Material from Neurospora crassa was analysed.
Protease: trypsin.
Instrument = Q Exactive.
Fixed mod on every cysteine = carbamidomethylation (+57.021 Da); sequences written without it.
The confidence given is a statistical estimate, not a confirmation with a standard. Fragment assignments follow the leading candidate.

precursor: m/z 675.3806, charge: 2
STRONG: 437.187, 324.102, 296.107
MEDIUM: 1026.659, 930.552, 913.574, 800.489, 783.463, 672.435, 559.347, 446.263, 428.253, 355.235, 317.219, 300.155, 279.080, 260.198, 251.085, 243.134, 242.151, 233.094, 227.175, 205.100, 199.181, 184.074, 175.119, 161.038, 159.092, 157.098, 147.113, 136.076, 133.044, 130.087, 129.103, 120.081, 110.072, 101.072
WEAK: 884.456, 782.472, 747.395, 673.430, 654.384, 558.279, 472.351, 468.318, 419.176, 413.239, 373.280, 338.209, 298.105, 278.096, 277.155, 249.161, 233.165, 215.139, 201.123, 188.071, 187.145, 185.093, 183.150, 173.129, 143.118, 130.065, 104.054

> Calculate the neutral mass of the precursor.
1348.747 Da, from (m/z − 1.00728) × 2.

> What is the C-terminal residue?
The residue is lysine (K).

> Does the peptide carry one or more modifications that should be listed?
Negative.

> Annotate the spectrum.
ion	m/z
y1	147.113
y2	260.198
y3	317.219
y4	446.263
y5	559.347
y6	672.435
y7	800.489
y8	913.574
y9	1026.659
b2	324.102
b3	437.187
y1-H2O	129.103
y1-NH3	130.087
y4-H2O	428.253
y7-H2O	782.472
y7-NH3	783.463
b3-H2O	419.176
a1	133.044
a2	296.107
LL-CO internal	199.181
LE-CO internal	215.139
LL internal	227.175
LQ internal	242.151
LE internal	243.134
YL-CO internal	249.161
YL internal	277.155
LEG internal	300.155
LLQ internal	355.235
LLEG internal	413.239
LLQL internal	468.318
imm(Q)	101.072
imm(Y)	136.076

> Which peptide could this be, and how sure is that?
CYLLQLLEGLK
Certainty: 99%